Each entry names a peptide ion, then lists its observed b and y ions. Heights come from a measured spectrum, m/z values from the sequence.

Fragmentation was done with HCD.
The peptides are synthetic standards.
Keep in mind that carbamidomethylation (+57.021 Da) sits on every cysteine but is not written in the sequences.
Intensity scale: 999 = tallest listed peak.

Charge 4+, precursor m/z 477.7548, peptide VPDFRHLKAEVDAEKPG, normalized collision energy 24
#1 173.092;124 [y2]
#2 197.128;17 [b2]
#3 251.137;6 [y5^2+]
#4 301.187;13 [y3]
#5 308.166;10 [b5^2+]
#6 308.650;9 [y6^2+]
#7 312.155;16 [b3]
#8 376.696;6 [b6^2+]
#9 398.552;9 [b10^3+]
#10 430.230;36 [y4]
#11 431.575;20 [b11^3+]
#12 469.917;38 [b12^3+]
#13 501.267;50 [y5]
#14 532.955;118 [y14^3+]
#15 571.297;104 [y15^3+]
#16 597.325;49 [b10^2+]
#17 603.648;999 [y16^3+]
#18 615.325;102 [b5]
#19 616.294;56 [y6]
#20 704.373;13 [b12^2+]
#21 715.362;15 [y7]
#22 804.412;13 [b14^2+]

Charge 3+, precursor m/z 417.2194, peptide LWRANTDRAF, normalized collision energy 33
#1 166.086;51 [y1]
#2 228.640;6 [b3^2+]
#3 237.123;19 [y2]
#4 300.171;6 [b2]
#5 305.153;1 [y5^2+]
#6 321.180;1 [b5^2+]
#7 393.224;94 [y3]
#8 456.272;9 [b3]
#9 475.744;194 [y8^2+]
#10 507.267;8 [b8^2+]
#11 508.251;46 [y4]
#12 527.309;8 [b4]
#13 568.783;999 [y9^2+]
#14 609.299;40 [y5]
#15 641.352;12 [b5]
#16 723.342;21 [y6]
#17 794.379;56 [y7]
#18 857.426;3 [b7]

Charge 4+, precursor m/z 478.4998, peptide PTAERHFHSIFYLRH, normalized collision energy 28
#1 156.077;873 [y1]
#2 199.108;79 [b2]
#3 213.135;29 [y3^2+]
#4 294.666;131 [y4^2+]
#5 312.178;118 [y2]
#6 326.163;127 [b8^3+]
#7 355.174;378 [b9^3+]
#8 368.200;331 [y5^2+]
#9 392.868;155 [b10^3+]
#10 420.212;40 [b7^2+]
#11 425.262;471 [y3]
#12 441.891;47 [b11^3+]
#13 468.259;102 [y7^2+]
#14 488.741;430 [b8^2+]
#15 532.257;999 [b9^2+]
#16 536.788;65 [y8^2+]
#17 547.951;49 [y12^3+]
#18 571.630;356 [y13^3+]
#19 585.974;203 [b14^3+]
#20 588.325;843 [y4]
#21 588.799;318 [b10^2+]
#22 605.313;939 [y14^3+]
#23 662.333;199 [b11^2+]
#24 678.852;47 [y10^2+]
#25 692.347;46 [b6]
#26 735.394;947 [y5]
#27 743.865;49 [b12^2+]
#28 839.416;97 [b7]
#29 848.478;94 [y6]
#30 935.510;114 [y7]

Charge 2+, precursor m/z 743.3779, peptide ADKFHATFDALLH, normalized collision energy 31
#1 156.077;999 [y1]
#2 187.071;10 [b2]
#3 269.161;262 [y2]
#4 315.166;45 [b3]
#5 382.245;30 [y3]
#6 453.282;58 [y4]
#7 459.727;6 [b8^2+]
#8 462.235;126 [b4]
#9 512.764;51 [y9^2+]
#10 517.241;26 [b9^2+]
#11 552.759;65 [b10^2+]
#12 568.309;27 [y5]
#13 586.298;40 [y10^2+]
#14 599.294;101 [b5]
#15 609.301;51 [b11^2+]
#16 650.346;62 [y11^2+]
#17 665.843;20 [b12^2+]
#18 670.331;77 [b6]
#19 707.859;19 [y12^2+]
#20 715.377;33 [y6]
#21 771.378;28 [b7]
#22 816.425;73 [y7]
#23 887.462;123 [y8]
#24 918.447;25 [b8]
#25 1024.521;106 [y9]
#26 1033.474;57 [b9]
#27 1104.511;76 [b10]
#28 1171.589;50 [y10]
#29 1217.595;157 [b11]
#30 1330.679;161 [b12]

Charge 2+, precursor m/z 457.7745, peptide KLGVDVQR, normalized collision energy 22
#1 175.119;48 [y1]
#2 242.186;142 [b2]
#3 299.208;18 [b3]
#4 303.178;11 [y2]
#5 393.727;23 [y7^2+]
#6 398.276;46 [b4]
#7 402.246;195 [y3]
#8 513.303;106 [b5]
#9 517.273;153 [y4]
#10 612.372;8 [b6]
#11 616.341;54 [y5]
#12 673.363;999 [y6]
#13 740.430;34 [b7]
#14 786.447;746 [y7]

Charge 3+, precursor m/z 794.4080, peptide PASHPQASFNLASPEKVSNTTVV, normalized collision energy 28
#1 118.086;53 [y1]
#2 169.097;63 [b2]
#3 217.155;308 [y2]
#4 388.688;36 [b8^2+]
#5 393.188;248 [b4]
#6 462.222;42 [b9^2+]
#7 519.244;999 [b10^2+]
#8 575.786;578 [b11^2+]
#9 611.304;225 [b12^2+]
#10 616.330;31 [y12^2+]
#11 618.299;88 [b6]
#12 654.820;105 [b13^2+]
#13 689.337;179 [b7]
#14 703.347;51 [b14^2+]
#15 767.868;41 [b15^2+]
#16 776.369;222 [b8]
#17 831.915;57 [b16^2+]
#18 881.450;226 [b17^2+]
#19 923.437;140 [b9]
#20 924.966;100 [b18^2+]
#21 981.987;140 [b19^2+]
#22 1032.511;67 [b20^2+]
#23 1037.480;457 [b10]
#24 1073.584;173 [y10]
#25 1083.035;117 [b21^2+]
#26 1132.569;41 [b22^2+]
#27 1150.564;232 [b11]
#28 1160.616;90 [y11]
#29 1221.601;246 [b12]
#30 1231.653;44 [y12]
#31 1308.633;251 [b13]
#32 1534.729;54 [b15]

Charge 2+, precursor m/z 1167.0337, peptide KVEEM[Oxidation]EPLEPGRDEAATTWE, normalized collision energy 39
#1 228.171;173 [b2]
#2 334.140;349 [y2]
#3 357.213;297 [b3]
#4 486.256;150 [b4]
#5 681.302;97 [y12^2+]
#6 762.334;142 [b6]
#7 899.420;76 [b16^2+]
#8 1101.513;67 [b9]
#9 1232.554;999 [y11]
#10 1571.734;87 [y14]

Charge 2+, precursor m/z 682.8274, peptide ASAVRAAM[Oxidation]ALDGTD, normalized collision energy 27
#1 134.045;70 [y1]
#2 159.076;299 [b2]
#3 230.114;38 [b3]
#4 235.092;408 [y2]
#5 292.114;209 [y3]
#6 329.182;46 [b4]
#7 387.700;242 [b8^2+]
#8 407.141;233 [y4]
#9 423.219;534 [b9^2+]
#10 479.761;109 [b10^2+]
#11 485.283;144 [b5]
#12 520.225;111 [y5]
#13 537.274;310 [b11^2+]
#14 556.320;78 [b6]
#15 565.785;193 [b12^2+]
#16 591.262;96 [y6]
#17 616.309;260 [b13^2+]
#18 627.357;234 [b7]
#19 738.297;40 [y7]
#20 774.393;430 [b8]
#21 809.335;18 [y8]
#22 845.430;627 [b9]
#23 880.372;11 [y9]
#24 958.514;999 [b10]
#25 1036.473;57 [y10]
#26 1073.541;571 [b11]
#27 1130.562;319 [b12]
#28 1135.541;26 [y11]
#29 1206.578;23 [y12]
#30 1231.610;11 [b13]

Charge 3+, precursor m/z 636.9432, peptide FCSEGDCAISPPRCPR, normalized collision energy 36
#1 175.119;26 [y1]
#2 272.172;20 [y2]
#3 308.106;99 [b2]
#4 391.708;90 [y6^2+]
#5 432.202;21 [y3]
#6 435.224;98 [y7^2+]
#7 491.766;46 [y8^2+]
#8 527.285;72 [y9^2+]
#9 607.300;623 [y10^2+]
#10 664.814;77 [y11^2+]
#11 693.324;428 [y12^2+]
#12 757.846;254 [y13^2+]
#13 782.409;53 [y6]
#14 801.362;999 [y14^2+]
#15 869.441;22 [y7]
#16 881.377;190 [y15^2+]